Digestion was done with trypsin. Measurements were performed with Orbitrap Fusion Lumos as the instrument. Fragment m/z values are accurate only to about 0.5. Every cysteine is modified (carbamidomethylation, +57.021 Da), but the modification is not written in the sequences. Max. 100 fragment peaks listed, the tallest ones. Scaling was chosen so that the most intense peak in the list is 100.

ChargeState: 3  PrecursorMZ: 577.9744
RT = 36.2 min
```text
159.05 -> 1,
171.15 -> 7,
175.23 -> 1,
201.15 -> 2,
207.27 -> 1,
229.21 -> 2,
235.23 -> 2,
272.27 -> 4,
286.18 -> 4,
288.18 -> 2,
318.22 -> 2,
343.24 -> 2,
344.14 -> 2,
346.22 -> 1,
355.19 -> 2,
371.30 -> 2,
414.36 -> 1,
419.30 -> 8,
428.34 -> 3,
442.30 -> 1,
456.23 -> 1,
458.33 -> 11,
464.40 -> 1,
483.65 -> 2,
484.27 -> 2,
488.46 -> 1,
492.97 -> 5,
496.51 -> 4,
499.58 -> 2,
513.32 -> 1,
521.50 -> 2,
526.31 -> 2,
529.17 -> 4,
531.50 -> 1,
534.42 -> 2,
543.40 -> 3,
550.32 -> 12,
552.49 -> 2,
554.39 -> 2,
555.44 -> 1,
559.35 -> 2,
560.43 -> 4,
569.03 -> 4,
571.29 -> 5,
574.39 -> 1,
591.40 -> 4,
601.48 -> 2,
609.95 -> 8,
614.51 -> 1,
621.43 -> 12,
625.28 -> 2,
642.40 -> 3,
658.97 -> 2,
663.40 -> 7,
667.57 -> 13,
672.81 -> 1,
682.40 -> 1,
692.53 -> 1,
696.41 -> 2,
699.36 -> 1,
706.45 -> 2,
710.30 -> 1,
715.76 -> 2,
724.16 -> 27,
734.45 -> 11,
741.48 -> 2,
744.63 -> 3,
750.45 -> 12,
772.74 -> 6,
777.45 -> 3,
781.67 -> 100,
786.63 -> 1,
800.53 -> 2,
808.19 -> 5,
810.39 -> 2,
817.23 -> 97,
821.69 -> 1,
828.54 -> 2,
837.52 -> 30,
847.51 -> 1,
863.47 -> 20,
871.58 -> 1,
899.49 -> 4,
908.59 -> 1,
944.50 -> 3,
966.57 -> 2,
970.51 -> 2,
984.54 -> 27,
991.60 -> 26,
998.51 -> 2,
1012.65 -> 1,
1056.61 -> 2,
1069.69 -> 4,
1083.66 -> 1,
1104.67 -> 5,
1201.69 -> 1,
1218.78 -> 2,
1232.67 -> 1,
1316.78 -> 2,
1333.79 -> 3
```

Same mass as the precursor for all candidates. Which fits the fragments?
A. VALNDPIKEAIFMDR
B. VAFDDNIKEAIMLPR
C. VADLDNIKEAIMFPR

The answer is C.

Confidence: 99%
Ion assignments:
272.27	y2
419.30	y3
550.32	y4
663.40	y5
734.45	y6
863.47	y7
991.60	y8
496.51	y8²⁺
1104.67	y9
609.95	y10²⁺
1333.79	y11
667.57	y11²⁺
724.16	y12²⁺
781.67	y13²⁺
817.23	y14²⁺
171.15	b2
286.18	b3
741.48	b7
1069.69	b10